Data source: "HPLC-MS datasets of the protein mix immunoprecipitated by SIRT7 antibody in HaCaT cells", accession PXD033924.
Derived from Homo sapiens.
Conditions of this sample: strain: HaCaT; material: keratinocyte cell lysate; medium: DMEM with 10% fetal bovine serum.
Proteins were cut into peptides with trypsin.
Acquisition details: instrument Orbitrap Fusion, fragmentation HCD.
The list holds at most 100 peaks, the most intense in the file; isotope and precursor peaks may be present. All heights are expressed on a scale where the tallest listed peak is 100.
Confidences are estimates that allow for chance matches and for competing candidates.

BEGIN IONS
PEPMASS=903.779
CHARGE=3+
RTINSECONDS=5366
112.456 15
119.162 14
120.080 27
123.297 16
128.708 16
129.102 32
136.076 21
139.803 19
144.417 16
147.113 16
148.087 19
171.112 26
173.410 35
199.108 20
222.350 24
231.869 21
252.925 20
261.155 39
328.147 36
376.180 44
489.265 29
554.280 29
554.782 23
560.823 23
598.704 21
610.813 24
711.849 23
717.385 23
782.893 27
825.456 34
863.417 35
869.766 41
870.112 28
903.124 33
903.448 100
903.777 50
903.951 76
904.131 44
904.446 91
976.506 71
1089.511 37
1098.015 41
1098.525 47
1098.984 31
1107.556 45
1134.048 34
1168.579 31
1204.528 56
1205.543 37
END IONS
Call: LGGTKQDYLMLATLDENEEVIDGGK (prob. 0.99)
Modified residues: none | Chemical formula: C116H189N29O43S | Calculated mass: 2708.3215 Da | Cleavages seen: 12 of 24 | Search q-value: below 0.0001 | Protein: CCAAT/enhancer-binding protein zeta (CEBPZ, Q03701) | Location: 48-72 | Organism: Homo sapiens
Labelled peaks: {"129.102": "y1-H2O", "136.076": "Imm-Y", "147.113": "y1", "171.112": "b2", "261.155": "y3", "376.180": "y4", "489.265": "y5", "554.280": "b10^2+", "554.782": "b10^2+ M+1", "610.813": "b11^2+", "717.385": "y7", "863.417": "b8", "903.777": "precursor^3+", "976.506": "b9", "1089.511": "y10", "1107.556": "b10", "1204.528": "y11"}